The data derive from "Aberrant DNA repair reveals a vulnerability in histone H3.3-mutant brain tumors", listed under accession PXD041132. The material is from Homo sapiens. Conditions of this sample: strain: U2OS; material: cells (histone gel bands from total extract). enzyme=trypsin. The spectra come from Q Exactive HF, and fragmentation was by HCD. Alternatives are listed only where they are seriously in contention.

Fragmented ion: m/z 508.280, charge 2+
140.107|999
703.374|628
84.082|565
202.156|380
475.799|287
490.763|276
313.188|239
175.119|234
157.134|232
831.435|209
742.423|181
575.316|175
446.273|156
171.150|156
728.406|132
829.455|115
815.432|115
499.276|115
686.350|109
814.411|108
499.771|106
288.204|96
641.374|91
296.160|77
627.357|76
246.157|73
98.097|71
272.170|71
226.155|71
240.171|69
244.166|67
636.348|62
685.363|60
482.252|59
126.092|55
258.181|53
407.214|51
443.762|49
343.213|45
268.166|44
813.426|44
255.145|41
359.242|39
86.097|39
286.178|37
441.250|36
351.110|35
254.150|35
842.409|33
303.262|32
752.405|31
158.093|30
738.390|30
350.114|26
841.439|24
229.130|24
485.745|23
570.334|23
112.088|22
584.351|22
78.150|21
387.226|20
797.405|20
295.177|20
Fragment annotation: 175.12 y1 | 246.16 y2 | 359.24 y3 | 446.27 y4 | 575.32 y5 | 703.37 y6 | 831.44 y7 | 313.19 b2 | 441.25 b3 | 841.44 b7 | 158.09 y1-17 | 229.13 y2-17 | 685.36 y6-18 | 686.35 y6-17 | 813.43 y7-18 | 814.41 y7-17 | 407.21 y7-18^2 | 295.18 b2-18 | 296.16 b2-17 | 157.13 a1 | 499.28 precursor-18^2 | 499.77 precursor-17^2 | 86.10 imm(L/I) | 112.09 imm(R-17)
Call: K(+56.03)QQESLAR 0.85; or (+56.03)-KQQESLAR 0.05
These differ only in where the modification sits.
Mods: propionylation on K1; Intensity explained: 38%; Backbone bonds with an ion: 7 of 7; Protein: 2-oxoisovalerate dehydrogenase subunit alpha, mitochondrial (BCKDHA, P12694); Neutral mass: 1014.545 Da; Stretches of unproven order: none